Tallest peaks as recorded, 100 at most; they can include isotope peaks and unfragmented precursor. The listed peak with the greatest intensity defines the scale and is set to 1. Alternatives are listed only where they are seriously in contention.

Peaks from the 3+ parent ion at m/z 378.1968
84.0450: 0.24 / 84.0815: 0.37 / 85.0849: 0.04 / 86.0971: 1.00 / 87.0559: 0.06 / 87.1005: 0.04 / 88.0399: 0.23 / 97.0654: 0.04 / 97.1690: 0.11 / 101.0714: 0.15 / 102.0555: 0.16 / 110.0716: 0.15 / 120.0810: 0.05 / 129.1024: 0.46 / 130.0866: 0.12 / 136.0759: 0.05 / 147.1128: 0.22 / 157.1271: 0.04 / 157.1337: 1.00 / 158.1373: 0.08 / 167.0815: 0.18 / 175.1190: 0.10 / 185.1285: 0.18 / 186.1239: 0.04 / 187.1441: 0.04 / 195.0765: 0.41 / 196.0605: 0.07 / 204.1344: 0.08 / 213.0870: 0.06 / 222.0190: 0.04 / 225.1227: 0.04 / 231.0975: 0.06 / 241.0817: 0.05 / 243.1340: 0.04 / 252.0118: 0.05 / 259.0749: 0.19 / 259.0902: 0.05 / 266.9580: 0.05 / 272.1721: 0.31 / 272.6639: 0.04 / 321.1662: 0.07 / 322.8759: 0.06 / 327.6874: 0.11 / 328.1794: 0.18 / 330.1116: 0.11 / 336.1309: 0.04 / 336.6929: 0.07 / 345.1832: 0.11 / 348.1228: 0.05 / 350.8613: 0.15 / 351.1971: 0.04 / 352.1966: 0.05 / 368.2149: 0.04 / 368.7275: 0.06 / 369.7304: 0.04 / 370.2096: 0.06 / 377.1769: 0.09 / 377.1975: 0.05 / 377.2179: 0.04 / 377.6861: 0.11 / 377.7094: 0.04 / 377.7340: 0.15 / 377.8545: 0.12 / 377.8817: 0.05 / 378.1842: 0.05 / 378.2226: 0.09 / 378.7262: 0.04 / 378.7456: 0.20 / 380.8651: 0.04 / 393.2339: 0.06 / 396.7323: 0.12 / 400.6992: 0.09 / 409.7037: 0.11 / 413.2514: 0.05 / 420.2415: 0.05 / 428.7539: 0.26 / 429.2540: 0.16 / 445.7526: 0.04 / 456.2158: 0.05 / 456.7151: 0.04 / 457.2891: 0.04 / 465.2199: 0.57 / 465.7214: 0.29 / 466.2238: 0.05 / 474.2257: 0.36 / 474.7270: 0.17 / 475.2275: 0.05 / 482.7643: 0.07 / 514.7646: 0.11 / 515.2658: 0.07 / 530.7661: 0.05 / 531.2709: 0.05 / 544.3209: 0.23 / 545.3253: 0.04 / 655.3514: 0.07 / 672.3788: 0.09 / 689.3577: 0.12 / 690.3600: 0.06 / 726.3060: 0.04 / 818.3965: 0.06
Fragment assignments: 84.0450 imm. E-H2O, 84.0815 imm. K-NH3, 85.0849 imm. K-NH3 isotope, 86.0971 imm. L/I, 87.1005 imm. L/I isotope, 101.0714 imm. Q, 102.0555 a1, 129.1024 y1-H2O, 130.0866 y1-NH3, 147.1128 y1, 213.0870 b2-CH4SO, 259.0749 b2-H2O, 272.6639 y5++, 327.6874 y6-H2O++, 328.1794 y6-NH3++, 330.1116 b3-H2O, 336.6929 y6++, 348.1228 b3, 393.2339 y7++, 420.2415 y8-NH3++, 428.7539 y8++, 429.2540 y8++ isotope, 457.2891 y4, 544.3209 y5, 545.3253 y5 isotope, 655.3514 y6-NH3, 672.3788 y6
ID: EM[+15.9949]ALQSGRPK (confidence 0.99)
Theoretical neutral mass: 1131.5706 Da
Cleavages seen: 6 of 9
Stretches of unproven order: E1-M2, G7-P9

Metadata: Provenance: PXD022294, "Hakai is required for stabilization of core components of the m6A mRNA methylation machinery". Taxon: Drosophila melanogaster. Sample conditions: strain: S2R+; material: cells; genotype: control knockdown (lacZ dsRNA). The protease used was trypsin. Instrument used: Q Exactive Plus. Fragmentation used: HCD.